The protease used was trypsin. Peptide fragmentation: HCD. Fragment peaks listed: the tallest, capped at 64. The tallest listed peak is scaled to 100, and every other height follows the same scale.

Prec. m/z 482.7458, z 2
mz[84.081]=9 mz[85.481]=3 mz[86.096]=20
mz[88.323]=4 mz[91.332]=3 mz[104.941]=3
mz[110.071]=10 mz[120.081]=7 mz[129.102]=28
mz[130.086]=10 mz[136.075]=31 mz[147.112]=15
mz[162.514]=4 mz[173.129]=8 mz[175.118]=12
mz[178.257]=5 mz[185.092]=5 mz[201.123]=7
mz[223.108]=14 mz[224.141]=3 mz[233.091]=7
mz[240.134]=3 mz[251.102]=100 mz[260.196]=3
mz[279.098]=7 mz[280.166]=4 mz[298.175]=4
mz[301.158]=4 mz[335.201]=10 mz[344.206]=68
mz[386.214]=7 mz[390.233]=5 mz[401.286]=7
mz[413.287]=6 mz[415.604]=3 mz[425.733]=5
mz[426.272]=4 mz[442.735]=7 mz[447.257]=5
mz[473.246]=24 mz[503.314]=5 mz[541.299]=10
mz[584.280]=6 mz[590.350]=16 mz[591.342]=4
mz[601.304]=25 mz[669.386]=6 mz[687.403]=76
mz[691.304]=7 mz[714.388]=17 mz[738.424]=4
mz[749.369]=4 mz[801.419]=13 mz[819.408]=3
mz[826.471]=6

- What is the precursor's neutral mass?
  963.477 Da, i.e. (m/z − 1.00728) × 2.

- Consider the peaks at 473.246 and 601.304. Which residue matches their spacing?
  It works out to 128.058, which fits glutamine (Q) (residue mass 128.059).

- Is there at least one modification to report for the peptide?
  The answer is no.

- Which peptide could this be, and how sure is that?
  {"YSIQSGGPR": 0.99}

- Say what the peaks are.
  m/z 251.102: b2
m/z 136.075: immonium Y
m/z 601.304: y6
m/z 473.246: y5
m/z 86.096: immonium L/I
m/z 714.388: y7
m/z 223.108: a2
m/z 801.419: y8
m/z 175.118: y1
m/z 173.129: int SI-CO
m/z 233.091: b2-H2O
m/z 386.214: y4
m/z 201.123: int SI
m/z 584.280: y6-NH3
m/z 301.158: y6²⁺

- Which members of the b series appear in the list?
  b2.

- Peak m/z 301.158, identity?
  m/z 301.158 is identified as y6²⁺, representing the last 6 residues (QSGGPR), charge 2+.